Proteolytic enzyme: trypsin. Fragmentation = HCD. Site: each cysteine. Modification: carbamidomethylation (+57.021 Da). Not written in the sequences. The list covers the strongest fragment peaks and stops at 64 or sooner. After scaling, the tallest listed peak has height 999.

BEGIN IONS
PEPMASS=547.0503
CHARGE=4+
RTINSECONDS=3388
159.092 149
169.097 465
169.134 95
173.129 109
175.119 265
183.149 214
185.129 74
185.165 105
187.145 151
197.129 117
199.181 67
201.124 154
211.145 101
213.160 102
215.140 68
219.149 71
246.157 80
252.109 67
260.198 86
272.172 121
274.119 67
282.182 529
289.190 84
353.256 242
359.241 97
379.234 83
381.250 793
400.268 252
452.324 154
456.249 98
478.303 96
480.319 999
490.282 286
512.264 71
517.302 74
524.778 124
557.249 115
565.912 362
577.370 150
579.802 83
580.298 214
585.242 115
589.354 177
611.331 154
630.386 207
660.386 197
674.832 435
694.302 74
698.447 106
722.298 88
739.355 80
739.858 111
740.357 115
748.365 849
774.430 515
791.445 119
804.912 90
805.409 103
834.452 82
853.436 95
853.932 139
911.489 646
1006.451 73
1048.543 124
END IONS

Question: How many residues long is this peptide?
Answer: Length: 20 residues.

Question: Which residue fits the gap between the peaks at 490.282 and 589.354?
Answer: The residue matching the gap of 99.072 is valine (V), residue mass 99.068.

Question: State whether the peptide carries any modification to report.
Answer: Nope.

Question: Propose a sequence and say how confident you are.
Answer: PAIVVPIFGDQHHNAVMLAR
Probability correct: 99%

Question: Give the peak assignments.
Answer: 169.10 = b2, 169.13 = VP-28 internal, 175.12 = y1, 183.15 = PI-28 internal, 185.13 = AI internal, 185.17 = IV-28 internal, 197.13 = VP internal, 211.15 = PI internal, 213.16 = IV internal, 246.16 = y2, 252.11 = HN internal, 282.18 = b3, 353.26 = a4, 359.24 = y3, 381.25 = b4, 452.32 = a5, 456.25 = y8^2+, 480.32 = b5, 490.28 = y4, 524.78 = y9^2+, 577.37 = b6, 580.30 = y10-17^2+, 589.35 = y5, 660.39 = y6, 674.83 = y12^2+, 739.36 = y13-18^2+, 739.86 = y13-17^2+, 740.36 = y13-17^2+ iso1, 748.37 = y13^2+, 774.43 = y7, 804.91 = y14^2+, 805.41 = y14^2+ iso1, 853.44 = y15^2+, 853.93 = y15^2+ iso1, 911.49 = y8, 1048.54 = y9